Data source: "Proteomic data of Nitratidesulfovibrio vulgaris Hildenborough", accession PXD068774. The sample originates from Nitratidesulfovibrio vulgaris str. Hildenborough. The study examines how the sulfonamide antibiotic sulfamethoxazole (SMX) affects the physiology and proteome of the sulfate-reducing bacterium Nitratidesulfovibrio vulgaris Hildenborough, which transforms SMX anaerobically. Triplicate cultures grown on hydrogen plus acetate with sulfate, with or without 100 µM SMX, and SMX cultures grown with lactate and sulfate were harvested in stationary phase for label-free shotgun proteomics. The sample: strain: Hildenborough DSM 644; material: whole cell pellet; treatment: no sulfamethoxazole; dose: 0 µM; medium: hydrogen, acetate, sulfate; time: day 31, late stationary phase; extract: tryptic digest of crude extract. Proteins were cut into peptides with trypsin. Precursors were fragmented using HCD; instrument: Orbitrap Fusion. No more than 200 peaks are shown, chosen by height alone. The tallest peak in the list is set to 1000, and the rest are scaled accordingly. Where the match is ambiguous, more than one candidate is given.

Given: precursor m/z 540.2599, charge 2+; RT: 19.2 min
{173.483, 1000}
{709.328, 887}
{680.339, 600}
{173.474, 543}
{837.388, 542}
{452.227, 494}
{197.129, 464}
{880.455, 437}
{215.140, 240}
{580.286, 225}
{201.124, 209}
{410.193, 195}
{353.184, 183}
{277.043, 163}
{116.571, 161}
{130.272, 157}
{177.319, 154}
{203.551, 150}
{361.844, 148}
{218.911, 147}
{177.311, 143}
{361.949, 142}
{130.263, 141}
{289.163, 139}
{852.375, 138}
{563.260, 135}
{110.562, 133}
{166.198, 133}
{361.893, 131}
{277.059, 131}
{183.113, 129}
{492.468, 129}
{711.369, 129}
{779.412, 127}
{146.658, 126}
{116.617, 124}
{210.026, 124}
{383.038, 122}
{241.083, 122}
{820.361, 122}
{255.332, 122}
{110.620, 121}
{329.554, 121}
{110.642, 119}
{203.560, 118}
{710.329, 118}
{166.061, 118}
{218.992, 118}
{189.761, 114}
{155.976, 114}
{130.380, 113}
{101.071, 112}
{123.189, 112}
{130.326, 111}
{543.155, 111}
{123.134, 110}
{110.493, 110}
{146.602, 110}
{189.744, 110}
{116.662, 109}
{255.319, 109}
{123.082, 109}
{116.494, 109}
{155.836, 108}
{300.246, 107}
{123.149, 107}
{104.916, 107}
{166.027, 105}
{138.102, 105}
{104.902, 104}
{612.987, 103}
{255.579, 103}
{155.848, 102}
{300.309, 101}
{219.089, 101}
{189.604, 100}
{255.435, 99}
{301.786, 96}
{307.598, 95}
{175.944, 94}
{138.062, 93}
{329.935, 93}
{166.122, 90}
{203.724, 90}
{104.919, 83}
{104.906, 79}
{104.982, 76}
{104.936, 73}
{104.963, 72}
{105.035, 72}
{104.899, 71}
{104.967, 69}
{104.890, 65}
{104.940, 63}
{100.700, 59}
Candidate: ELQEQYNR
ID confidence: secure, 99%
Other possibilities: none found
Formula: C45H70N14O17
Mass error: +0.8 ppm
Backbone bonds with an ion: 5 of 7
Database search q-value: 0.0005
Source protein: Damage-control phosphatase ARMT1-like metal-binding domain-containing protein (DVU_1887, Q72AV3)
Species: Nitratidesulfovibrio vulgaris
Precursor neutral mass: 1078.505 Da
Fragment ions:
101.071 Q immonium
215.140 a2
289.163 y2
353.184 b3-H2O
410.193 y6-H2O 2+
452.227 y3
563.260 y4-NH3
580.286 y4
709.328 y5
710.329 y5 M+1
820.361 y6-NH3
837.388 y6